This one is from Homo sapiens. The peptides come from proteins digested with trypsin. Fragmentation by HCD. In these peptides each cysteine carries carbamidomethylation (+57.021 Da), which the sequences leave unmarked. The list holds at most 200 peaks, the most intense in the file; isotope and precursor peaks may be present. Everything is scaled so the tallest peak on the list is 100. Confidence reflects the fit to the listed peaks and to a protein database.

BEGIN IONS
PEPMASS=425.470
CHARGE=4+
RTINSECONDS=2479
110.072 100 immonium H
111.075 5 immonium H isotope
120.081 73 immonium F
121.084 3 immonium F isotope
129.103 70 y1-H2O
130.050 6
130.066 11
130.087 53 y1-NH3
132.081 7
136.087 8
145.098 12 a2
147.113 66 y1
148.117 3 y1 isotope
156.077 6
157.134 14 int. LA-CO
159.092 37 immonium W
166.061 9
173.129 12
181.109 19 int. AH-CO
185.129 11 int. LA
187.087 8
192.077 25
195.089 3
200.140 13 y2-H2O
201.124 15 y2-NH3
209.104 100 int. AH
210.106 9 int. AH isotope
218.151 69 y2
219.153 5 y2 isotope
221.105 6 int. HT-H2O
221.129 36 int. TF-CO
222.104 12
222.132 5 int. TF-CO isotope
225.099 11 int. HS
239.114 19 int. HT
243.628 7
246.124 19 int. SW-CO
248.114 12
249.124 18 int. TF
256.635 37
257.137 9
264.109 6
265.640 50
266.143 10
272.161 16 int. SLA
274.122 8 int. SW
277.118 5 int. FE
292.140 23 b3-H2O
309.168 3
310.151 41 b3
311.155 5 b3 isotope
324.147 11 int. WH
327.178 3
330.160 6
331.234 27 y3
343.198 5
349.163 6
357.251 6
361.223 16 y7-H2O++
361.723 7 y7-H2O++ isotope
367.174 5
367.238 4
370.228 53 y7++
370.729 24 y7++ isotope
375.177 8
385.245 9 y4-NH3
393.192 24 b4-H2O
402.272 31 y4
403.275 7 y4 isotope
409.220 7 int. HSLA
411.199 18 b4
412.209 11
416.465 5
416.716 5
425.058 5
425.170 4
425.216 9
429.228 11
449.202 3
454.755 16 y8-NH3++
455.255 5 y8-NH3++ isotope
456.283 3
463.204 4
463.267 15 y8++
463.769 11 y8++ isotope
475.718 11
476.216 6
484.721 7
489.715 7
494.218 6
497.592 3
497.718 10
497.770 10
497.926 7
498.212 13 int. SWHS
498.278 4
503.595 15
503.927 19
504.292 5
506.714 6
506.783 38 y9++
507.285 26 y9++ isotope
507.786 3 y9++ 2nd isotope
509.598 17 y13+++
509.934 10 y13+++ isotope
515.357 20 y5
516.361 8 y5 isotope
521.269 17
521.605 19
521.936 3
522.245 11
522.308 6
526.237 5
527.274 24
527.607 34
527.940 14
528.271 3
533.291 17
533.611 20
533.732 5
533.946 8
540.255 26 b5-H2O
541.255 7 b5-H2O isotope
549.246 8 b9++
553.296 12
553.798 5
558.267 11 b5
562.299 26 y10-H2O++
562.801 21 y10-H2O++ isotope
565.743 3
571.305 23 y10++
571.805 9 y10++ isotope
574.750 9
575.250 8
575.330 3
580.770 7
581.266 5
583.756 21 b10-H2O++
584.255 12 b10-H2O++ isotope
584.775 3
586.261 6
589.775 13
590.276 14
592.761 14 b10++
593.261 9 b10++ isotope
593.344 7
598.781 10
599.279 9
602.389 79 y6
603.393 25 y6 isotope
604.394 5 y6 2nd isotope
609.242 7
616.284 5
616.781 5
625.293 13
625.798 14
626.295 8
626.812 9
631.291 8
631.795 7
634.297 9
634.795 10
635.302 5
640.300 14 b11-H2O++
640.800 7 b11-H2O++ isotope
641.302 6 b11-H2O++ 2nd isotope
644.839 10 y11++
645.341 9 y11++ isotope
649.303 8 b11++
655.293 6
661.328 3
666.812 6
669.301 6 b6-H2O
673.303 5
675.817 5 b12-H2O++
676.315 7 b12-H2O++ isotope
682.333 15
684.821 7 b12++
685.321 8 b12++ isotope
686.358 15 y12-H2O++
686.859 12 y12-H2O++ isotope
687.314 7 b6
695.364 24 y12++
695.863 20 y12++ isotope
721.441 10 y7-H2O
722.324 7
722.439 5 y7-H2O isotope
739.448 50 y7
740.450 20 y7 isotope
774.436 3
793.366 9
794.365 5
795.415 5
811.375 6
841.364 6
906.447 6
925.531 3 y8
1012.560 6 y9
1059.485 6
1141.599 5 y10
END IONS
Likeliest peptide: TAHTFESWHSLALAK
Certainty: 0.90
Elemental formula: C78H115N21O22; Calculated monoisotopic mass: 1697.8526 Da; Intensity explained: 66%; Cleavages seen: 13 of 14; Protein: Protein Aster-A (GRAMD1A, Q96CP6); Protein positions: 639-653; Species: Homo sapiens; Precursor neutral mass: 1697.851 Da; Order taken from the database: T1-A2